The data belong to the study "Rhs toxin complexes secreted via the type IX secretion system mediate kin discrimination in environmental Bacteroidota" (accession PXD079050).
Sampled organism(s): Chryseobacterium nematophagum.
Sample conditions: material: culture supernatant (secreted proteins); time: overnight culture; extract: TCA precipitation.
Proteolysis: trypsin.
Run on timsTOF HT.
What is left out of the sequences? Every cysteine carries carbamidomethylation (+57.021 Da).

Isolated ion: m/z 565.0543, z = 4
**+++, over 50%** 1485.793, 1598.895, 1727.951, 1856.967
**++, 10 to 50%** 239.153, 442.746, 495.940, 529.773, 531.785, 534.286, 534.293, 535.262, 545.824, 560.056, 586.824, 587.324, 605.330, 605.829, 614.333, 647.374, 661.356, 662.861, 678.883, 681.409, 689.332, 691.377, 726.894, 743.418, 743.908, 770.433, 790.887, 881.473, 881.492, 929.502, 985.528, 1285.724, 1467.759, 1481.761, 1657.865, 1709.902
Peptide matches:
1. VSTIEELEALYKEAGIHNIK | 90%
Modifications: none; Molecular formula: C101H165N25O33; Precursor error: -5.3 ppm; Share of listed intensity explained: 54%; Bonds covered: 10 of 19; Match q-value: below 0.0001; Residues whose order the peaks leave open: V1-T3, Y11-K12, E13-A14, G15-K20
Assignments:
* 495.940 = y13+++
* 534.293 = int LYKE
* 586.824 = y10++
* 587.324 = y10++ isotope
* 678.883 = y12++
* 681.409 = y6
* 743.418 = y13++
* 881.492 = y8
* 985.528 = y17++
* 1285.724 = y11
* 1485.793 = y13
* 1598.895 = y14
* 1709.902 = y15-H2O
* 1727.951 = y15
* 1856.967 = y16